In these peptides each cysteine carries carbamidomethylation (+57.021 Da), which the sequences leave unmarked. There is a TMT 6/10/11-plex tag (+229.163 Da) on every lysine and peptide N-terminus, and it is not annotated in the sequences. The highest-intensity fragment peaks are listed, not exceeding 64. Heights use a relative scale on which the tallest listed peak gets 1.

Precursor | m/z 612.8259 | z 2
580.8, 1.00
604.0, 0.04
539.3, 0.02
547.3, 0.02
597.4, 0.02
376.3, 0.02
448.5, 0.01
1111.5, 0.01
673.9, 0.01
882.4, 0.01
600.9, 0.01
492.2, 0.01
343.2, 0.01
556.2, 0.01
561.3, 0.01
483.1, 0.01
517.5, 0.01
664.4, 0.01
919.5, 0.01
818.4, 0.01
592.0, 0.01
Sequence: LM[+15.9949]APFNMR - probable, 90%
Precursor mass error: +1.2 ppm | Backbone bonds with an ion: 1 of 7 | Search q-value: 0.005 | From protein: Splicing factor YJU2 (YJU2, Q9BW85) | Protein positions: 35-42 | Residues whose order the peaks leave open: L1-N6, M7-R8
Peak assignments:
919.5 → b6
604.0 → precursor-H2O++

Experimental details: Organism of origin: Homo sapiens. Experimental condition: run type: fraction series; strain: Jurkat; material: cells; health: T-cell acute lymphoblastic leukemia cell line; time: 4 hours; tmt channels: vehicle (DMSO) x3, ALV1 1 µM, ALV2 1 µM; fraction: 6. Protein cleavage by trypsin. Which instrument and fragmentation? Orbitrap Fusion Lumos and CID. Expect fragment mass errors of up to 0.5 m/z.